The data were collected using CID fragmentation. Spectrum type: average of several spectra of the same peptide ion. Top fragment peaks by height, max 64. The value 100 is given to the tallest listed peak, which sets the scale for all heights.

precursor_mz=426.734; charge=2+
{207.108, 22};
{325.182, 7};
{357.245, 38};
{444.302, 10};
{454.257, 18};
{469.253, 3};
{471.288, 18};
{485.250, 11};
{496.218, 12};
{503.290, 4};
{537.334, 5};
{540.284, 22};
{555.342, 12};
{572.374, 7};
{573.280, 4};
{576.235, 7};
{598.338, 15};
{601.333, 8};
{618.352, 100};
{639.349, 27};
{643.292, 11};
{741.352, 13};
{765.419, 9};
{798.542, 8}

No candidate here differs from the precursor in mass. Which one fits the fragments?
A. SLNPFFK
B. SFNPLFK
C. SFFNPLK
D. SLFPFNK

Answer: C
In terms of matched b and y ions, the counts are 1 for A, 2 for B, 4 for C and 1 for D.

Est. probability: 99%
Fragment matches: 357.245: y3, 471.288: y4, 618.352: y5, 765.419: y6, 454.257: y4-NH3, 601.333: y5-NH3, 576.235: b5-NH3, 207.108: a2, 325.182: internal NPL